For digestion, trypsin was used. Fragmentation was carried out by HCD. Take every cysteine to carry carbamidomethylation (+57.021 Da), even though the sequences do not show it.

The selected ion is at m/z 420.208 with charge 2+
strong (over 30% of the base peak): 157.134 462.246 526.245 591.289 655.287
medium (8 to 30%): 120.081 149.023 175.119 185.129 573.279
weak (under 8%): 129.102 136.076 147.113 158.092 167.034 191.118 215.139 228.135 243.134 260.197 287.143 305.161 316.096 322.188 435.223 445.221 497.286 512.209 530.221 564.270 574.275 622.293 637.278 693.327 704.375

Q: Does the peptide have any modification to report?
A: The answer is yes: oxidation on M5.

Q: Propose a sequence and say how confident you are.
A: ALEGM[Oxidation]FR [98%]

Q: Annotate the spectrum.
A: 120.08 (immonium F), 157.13 (a2), 158.09 (y1-17), 175.12 (y1), 185.13 (b2), 215.14 (int LE-28), 243.13 (int LE), 305.16 (y2-17), 322.19 (y2), 462.25 (y4-64), 526.25 (y4), 591.29 (y5-64), 637.28 (y5-18), 655.29 (y5), 704.38 (y6-64)

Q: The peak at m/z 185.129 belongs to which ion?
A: m/z 185.129 is assigned as b2, that is, the first 2 residues (AL), charge 1+.